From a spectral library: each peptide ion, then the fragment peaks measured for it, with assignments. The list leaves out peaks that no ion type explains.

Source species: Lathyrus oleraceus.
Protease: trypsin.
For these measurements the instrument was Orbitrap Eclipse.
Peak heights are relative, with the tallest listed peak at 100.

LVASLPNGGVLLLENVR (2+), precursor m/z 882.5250
(175.12 : 4) <y1>
(185.16 : 10) <a2>
(213.16 : 8) <b2>
(284.20 : 3) <b3>
(353.22 : 12) <b4-H2O>
(371.23 : 8) <b4>
(466.30 : 3) <b5-H2O>
(517.27 : 3) <y4>
(630.36 : 5) <y5>
(631.87 : 3) <y12-H2O(2+)>
(640.87 : 13) <y12(2+)>
(743.44 : 5) <y6>
(856.52 : 9) <y7>
(1012.62 : 3) <y9>
(1069.64 : 7) <y10>
(1183.68 : 5) <y11>
(1263.70 : 4) <y12-NH3>
(1280.73 : 100) <y12>
(1393.82 : 4) <y13>
(1480.86 : 3) <y14>
(1551.88 : 4) <y15>
Match probability: 99%

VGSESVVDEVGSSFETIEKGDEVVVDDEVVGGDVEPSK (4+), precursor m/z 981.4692
(147.11 : 4) <y1>
(171.15 : 6) <internal-VV-CO>
(199.14 : 4) <internal-VV>
(229.12 : 5) <internal-EV>
(231.06 : 7) <internal-DD>
(234.14 : 9) <y2>
(245.08 : 13) <internal-DE>
(313.19 : 6) <y3-H2O>
(329.15 : 6) <internal-VGGD>
(330.13 : 9) <internal-VDD>
(331.20 : 75) <y3>
(344.15 : 5) <internal-VDE>
(360.10 : 14) <internal-DDE>
(373.17 : 5) <b4>
(429.20 : 5) <internal-VVDD>
(442.23 : 6) <y4-H2O>
(459.17 : 16) <internal-VDDE>
(460.24 : 12) <y4>
(541.26 : 11) <b6-H2O>
(674.33 : 6) <y6>
(731.36 : 29) <y7>
(773.37 : 9) <b8>
(788.38 : 100) <y8>
(884.40 : 9) <b9-H2O>
(887.45 : 81) <y9>
(902.41 : 13) <b9>
(983.47 : 6) <b10-H2O>
(986.52 : 20) <y10>
(1001.48 : 18) <b10>
(1115.55 : 6) <y11>
(1127.53 : 5) <b12-H2O>
(1132.01 : 5) <b22-H2O(2+)>
(1141.02 : 17) <b22(2+)>
(1181.54 : 4) <b23-H2O(2+)>
(1182.05 : 8) <b23-NH3(2+)>
(1190.56 : 13) <b23(2+)>
(1230.59 : 5) <y12>
(1231.58 : 10) <b24-NH3(2+)>
(1240.09 : 9) <b24(2+)>
(1240.59 : 18) <b24(2+) M+1>
(1345.61 : 9) <y13>
(1379.63 : 8) <b14>
Match probability: 99%

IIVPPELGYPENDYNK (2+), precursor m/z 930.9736
(129.10 : 2) <y1-H2O>
(136.08 : 3) <imm Y>
(169.13 : 1) <internal-VP-CO>
(195.11 : 1) <internal-PP>
(197.13 : 1) <internal-VP>
(199.18 : 12) <a2>
(227.10 : 3) <internal-PE>
(227.17 : 13) <b2>
(261.15 : 2) <y2>
(324.16 : 2) <internal-PPE>
(326.24 : 2) <b3>
(424.22 : 4) <y3>
(437.24 : 3) <internal-PPEL>
(653.29 : 2) <y5>
(657.32 : 8) <internal-PPELGY>
(719.83 : 6) <y12(2+)>
(759.34 : 2) <y13-H2O(2+)>
(768.35 : 100) <y13(2+)>
(879.38 : 19) <y7>
(1042.45 : 3) <y8>
(1099.47 : 8) <y9>
(1212.55 : 3) <y10>
(1341.60 : 2) <y11>
(1438.64 : 8) <y12>
(1535.70 : 16) <y13>
Match probability: 99%

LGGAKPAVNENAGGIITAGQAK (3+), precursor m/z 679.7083
(129.10 : 23) <y1-H2O>
(143.12 : 5) <a2>
(171.11 : 7) <b2>
(186.09 : 6) <internal-NA>
(200.14 : 6) <a3>
(218.15 : 8) <y2>
(226.08 : 9) <internal-NE-H2O>
(228.13 : 7) <b3>
(244.09 : 9) <internal-NE>
(257.12 : 4) <internal-AGQ>
(268.17 : 6) <internal-PAV>
(271.18 : 10) <a4>
(299.17 : 9) <b4>
(329.18 : 4) <y3-NH3>
(346.21 : 4) <y3>
(358.14 : 5) <internal-NEN>
(382.21 : 5) <internal-PAVN>
(403.23 : 25) <y4>
(404.74 : 7) <b9(2+)>
(427.27 : 7) <b5>
(469.26 : 12) <b10(2+)>
(474.27 : 27) <y5>
(511.25 : 5) <internal-PAVNE>
(517.77 : 8) <b11-NH3(2+)>
(524.32 : 4) <b6>
(526.28 : 10) <b11(2+)>
(553.29 : 5) <b12-NH3(2+)>
(561.80 : 21) <b12(2+)>
(575.32 : 67) <y6>
(581.80 : 5) <b13-NH3(2+)>
(595.36 : 8) <b7>
(610.31 : 9) <b14-NH3(2+)>
(618.82 : 4) <b14(2+)>
(625.29 : 5) <internal-PAVNEN>
(674.04 : 5) <prec-NH3(3+)>
(674.37 : 8) <prec-NH3(3+) M+1>
(688.40 : 100) <y7>
(694.42 : 33) <b8>
(801.48 : 14) <y8>
(808.47 : 24) <b9>
(858.50 : 30) <y9>
(915.53 : 84) <y10>
(937.51 : 25) <b10>
(986.56 : 20) <y11>
(1051.55 : 8) <b11>
(1100.60 : 10) <y12>
(1219.61 : 13) <b14-NH3>
(1236.63 : 14) <b14>
Match probability: 99%

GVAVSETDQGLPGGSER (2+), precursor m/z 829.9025
(129.10 : 12) <a2>
(157.10 : 8) <b2>
(175.12 : 5) <y1>
(217.08 : 2) <internal-SE>
(228.13 : 27) <b3>
(258.15 : 2) <internal-AVS>
(299.21 : 6) <a4>
(304.16 : 1) <y2>
(318.13 : 2) <internal-SET>
(327.20 : 5) <b4>
(345.14 : 1) <internal-TDQ>
(391.19 : 2) <y3>
(414.24 : 2) <b5>
(448.22 : 2) <y4>
(505.24 : 4) <y5>
(525.27 : 2) <b6-H2O>
(543.28 : 1) <b6>
(584.28 : 2) <y6-H2O>
(585.26 : 6) <y6-NH3>
(602.29 : 100) <y6>
(626.31 : 1) <b7-H2O>
(657.80 : 1) <y13-H2O(2+)>
(715.37 : 8) <y7>
(772.40 : 27) <y8>
(869.40 : 2) <b9-H2O>
(882.45 : 1) <y9-H2O>
(883.43 : 7) <y9-NH3>
(887.41 : 2) <b9>
(900.45 : 22) <y9>
(926.42 : 1) <b10-H2O>
(944.43 : 2) <b10>
(1015.48 : 19) <y10>
(1039.51 : 2) <b11-H2O>
(1057.52 : 2) <b11>
(1116.53 : 28) <y11>
(1227.57 : 3) <y12-H2O>
(1245.57 : 15) <y12>
(1314.59 : 5) <y13-H2O>
(1332.60 : 48) <y13>
(1431.67 : 4) <y14>
(1502.71 : 2) <y15>
Match probability: 99%